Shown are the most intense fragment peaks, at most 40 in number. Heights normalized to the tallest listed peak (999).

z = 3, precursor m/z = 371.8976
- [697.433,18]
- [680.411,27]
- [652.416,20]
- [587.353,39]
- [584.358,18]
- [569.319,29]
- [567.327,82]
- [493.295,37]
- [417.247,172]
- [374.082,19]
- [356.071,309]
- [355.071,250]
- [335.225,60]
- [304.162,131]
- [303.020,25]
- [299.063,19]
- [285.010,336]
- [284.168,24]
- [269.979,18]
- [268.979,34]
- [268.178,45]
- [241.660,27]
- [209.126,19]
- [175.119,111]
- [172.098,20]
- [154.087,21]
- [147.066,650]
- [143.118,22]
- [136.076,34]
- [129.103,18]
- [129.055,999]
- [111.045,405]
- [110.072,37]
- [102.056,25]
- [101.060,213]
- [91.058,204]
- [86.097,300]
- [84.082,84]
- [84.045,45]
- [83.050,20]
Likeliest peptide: KRIEGLIER (confidence 99%)
Modifications: none
Calculated mass: 1112.6666 Da
Precursor mass error: +3.9 ppm
Share of listed intensity explained: 24%
Bond coverage: 6 of 8
Observed mass: 1112.671 Da
Residues the ladder does not order: R2-E4
Assigned peaks: [(84.045, "imm. E-18"), (84.082, "imm. K-17"), (86.097, "imm. L/I"), (102.056, "imm. E"), (175.119, "y1"), (209.126, "y3^2"), (268.178, "b2-17"), (284.168, "b5-17^2"), (304.162, "y2"), (417.247, "y3"), (493.295, "y8^2"), (567.327, "b5-17"), (584.358, "b5"), (587.353, "y5"), (680.411, "b6-17"), (697.433, "b6")]

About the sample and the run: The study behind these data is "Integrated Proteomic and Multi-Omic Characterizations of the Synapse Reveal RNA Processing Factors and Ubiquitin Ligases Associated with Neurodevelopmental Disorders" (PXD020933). Organisms in this study: Homo sapiens and Mus musculus. The sample: material: cortex; genotype: wild type; treatment: immunoprecipitation with anti-CUL3; time: adult; extract: immunoprecipitate. The proteins had been digested by trypsin. The fragmentation method was HCD, and the measurements were made on Q Exactive.